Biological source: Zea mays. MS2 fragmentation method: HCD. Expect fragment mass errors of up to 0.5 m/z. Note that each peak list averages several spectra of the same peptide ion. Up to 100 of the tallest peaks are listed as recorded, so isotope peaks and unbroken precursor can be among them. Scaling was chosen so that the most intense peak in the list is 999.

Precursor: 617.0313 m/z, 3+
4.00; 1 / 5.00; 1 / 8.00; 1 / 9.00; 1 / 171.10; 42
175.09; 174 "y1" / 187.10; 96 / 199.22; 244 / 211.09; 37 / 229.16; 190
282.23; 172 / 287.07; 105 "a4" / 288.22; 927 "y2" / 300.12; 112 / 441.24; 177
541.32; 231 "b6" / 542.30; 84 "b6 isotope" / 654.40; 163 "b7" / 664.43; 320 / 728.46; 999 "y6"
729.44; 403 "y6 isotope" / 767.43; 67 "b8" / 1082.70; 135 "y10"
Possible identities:
- GADAILLIAAVLPDLDIR: 0.90
Calculated mass: 1848.0720 Da
Order not shown by the fragments: G1-L6, A9-L12, P13-D16